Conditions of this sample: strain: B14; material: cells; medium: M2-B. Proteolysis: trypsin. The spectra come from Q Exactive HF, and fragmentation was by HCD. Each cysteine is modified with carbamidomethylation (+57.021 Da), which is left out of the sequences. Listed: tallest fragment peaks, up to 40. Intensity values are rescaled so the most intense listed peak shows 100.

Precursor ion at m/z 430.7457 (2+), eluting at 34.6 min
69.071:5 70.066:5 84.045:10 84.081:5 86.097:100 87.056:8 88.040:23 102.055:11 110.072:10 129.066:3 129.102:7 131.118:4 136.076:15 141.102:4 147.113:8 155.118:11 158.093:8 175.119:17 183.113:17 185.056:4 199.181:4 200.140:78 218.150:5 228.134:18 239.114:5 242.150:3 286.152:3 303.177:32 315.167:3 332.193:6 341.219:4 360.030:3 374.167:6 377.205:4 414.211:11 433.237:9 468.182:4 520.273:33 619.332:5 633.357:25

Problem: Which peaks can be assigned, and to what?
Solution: y(1) +K = 147.113 | y(2) +A = 218.150 | y(3) +N = 332.193 | y(4) +T = 433.237 | y(5) +S = 520.273 | y(6) +I = 633.357 | b(2) +NL = 228.134 | b(3) +I = 341.219 | y(1)-H2O = 129.102 | y(3)-NH3 = 315.167 | a(1) = 87.056 | a(2) = 200.140 | STNA internal = 374.167 | imm. K-NH3 = 84.081 | imm. L/I = 86.097

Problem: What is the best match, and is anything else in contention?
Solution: NLISTNAK - 99%

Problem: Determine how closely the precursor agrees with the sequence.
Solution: The deviation from the calculated m/z of 430.7454 is +0.6 ppm.

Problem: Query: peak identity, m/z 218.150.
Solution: The annotation at m/z 218.150 is y(2), which stands for the last 2 residues (AK), charge 1+.